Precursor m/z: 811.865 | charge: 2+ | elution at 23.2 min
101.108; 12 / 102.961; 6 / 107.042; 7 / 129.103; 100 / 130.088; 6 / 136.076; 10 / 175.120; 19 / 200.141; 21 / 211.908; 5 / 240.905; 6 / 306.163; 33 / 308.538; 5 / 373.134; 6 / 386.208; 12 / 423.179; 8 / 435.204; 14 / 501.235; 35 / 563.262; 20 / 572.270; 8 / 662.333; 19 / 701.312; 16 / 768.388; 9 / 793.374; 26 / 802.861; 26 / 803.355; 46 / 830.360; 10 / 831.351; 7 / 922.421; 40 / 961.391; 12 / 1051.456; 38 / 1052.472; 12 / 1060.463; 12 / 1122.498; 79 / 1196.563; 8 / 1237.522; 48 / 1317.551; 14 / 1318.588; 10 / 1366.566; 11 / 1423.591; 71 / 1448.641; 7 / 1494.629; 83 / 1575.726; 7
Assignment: KAGEDAEEMVQEMR (confident)
Chemical formula: C64H107N19O26S2 | Calculated mass: 1621.7076 Da | Explained intensity: 78% | Observed mass: 1621.715 Da | Order not shown by the fragments: none
Fragment ions: a1 (101.108), y1 (175.120), b2 (200.141), y2 (306.163), int(AGED) (373.134), b4 (386.208), y3 (435.204), b5 (501.235), y4 (563.262), b6 (572.270), y5 (662.333), b7 (701.312), y6 (793.374), prec-H2O²⁺ (802.861), prec-NH3²⁺ (803.355), b8 (830.360), y7 (922.421), b9 (961.391), y8 (1051.456), b10 (1060.463), y9 (1122.498), y10 (1237.522), b12 (1317.551), y11 (1366.566), y12 (1423.591), y13 (1494.629)

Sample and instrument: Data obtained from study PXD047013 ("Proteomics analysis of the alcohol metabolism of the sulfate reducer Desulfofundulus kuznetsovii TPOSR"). The biological material was derived from Desulfofundulus sp. TPOSR. The sample: strain: TPOSR (DSM 110707); genome: GCF_011393055.1; material: cells; treatment: methanol (20 mM) as electron donor; time: mid-exponential phase. The proteins were cleaved with trypsin. Instrument used: Orbitrap Exploris 480. Fragmentation used: HCD.